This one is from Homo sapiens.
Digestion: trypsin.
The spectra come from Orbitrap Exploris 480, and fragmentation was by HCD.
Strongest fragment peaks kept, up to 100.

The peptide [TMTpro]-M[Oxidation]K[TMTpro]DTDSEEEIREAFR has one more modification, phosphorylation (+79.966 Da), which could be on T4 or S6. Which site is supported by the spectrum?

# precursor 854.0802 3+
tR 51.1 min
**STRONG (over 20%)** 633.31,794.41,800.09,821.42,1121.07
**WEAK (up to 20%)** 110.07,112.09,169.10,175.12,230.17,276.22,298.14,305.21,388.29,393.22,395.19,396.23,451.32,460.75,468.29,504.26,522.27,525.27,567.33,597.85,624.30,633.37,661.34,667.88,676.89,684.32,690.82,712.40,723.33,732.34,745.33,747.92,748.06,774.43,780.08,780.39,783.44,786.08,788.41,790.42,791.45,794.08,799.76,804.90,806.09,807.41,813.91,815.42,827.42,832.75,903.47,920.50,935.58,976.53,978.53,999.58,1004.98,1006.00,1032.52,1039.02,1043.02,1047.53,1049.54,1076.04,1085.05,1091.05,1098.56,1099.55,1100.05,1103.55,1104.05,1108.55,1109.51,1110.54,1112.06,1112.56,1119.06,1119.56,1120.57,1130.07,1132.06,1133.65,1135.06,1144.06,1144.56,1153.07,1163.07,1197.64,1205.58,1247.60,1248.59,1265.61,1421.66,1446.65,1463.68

T4 fits y10++ at 633.31, y11++ at 690.82 and y10 at 1265.61; the alternative, S6, fails to. It sits on T4: [TMTpro]-M[Oxidation]K[TMTpro]DT[Phospho]DSEEEIREAFR.

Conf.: 99%
Peak identities: [(175.12, "y1"), (393.22, "y3"), (522.27, "y4"), (791.45, "y6"), (396.23, "y6++"), (920.50, "y7"), (460.75, "y7++"), (1049.54, "y8"), (525.27, "y8++"), (1265.61, "y10"), (633.31, "y10++"), (690.82, "y11++"), (999.58, "b3"), (504.26, "y4-H2O"), (661.34, "y5-NH3"), (774.43, "y6-NH3"), (903.47, "y7-NH3"), (1032.52, "y8-NH3"), (1247.60, "y10-H2O"), (1248.59, "y10-NH3"), (624.30, "y10-H2O++"), (1463.68, "y12-H3PO4"), (732.34, "y12-H3PO4++"), (1006.00, "y14-H3PO4++"), (935.58, "b3-CH4SO"), (1197.64, "b5-H3PO4"), (821.42, "p-H3PO4+++"), (832.75, "p-CH4SO+++"), (112.09, "Imm-R-NH3"), (305.21, "cleaved tag")]